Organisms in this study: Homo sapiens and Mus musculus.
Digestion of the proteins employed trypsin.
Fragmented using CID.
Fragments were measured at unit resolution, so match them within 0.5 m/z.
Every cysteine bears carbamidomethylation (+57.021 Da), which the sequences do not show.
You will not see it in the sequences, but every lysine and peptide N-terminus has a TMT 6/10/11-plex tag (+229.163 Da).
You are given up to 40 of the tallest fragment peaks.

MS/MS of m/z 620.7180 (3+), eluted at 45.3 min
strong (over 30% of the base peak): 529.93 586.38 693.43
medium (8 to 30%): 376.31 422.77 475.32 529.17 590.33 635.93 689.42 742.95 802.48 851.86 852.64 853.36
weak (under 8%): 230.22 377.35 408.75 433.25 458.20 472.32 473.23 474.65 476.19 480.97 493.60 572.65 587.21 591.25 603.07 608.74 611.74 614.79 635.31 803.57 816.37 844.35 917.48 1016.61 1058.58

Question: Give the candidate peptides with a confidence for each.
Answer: KGAEVDLVDVK
Confidence: 99%

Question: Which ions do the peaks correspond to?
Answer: 376.31 is y1; 377.35 is y1 13C; 422.77 is b4++; 458.20 is y2-NH3; 472.32 is b5++; 475.32 is y2; 476.19 is y2 13C; 529.93 is b6++; 586.38 is b7++; 590.33 is y3; 591.25 is y3 13C; 608.74 is y9++; 614.79 is prec-H2O+++; 635.93 is b8++; 689.42 is y4; 693.43 is b9++; 742.95 is b10++; 802.48 is y5; 803.57 is y5 13C; 844.35 is b4; 917.48 is y6; 1016.61 is y7; 1058.58 is b6

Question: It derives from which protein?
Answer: Ankyrin repeat and SOCS box protein 1 (ASB1, Q9Y576, Homo sapiens), residues 100 to 110; it is shared, with other genes numbering 1.

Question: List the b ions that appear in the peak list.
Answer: b4, b5, b6, b7, b8, b9 and b10.

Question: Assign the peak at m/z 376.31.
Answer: m/z 376.31 represents y1, namely the last residue (K), charge 1+.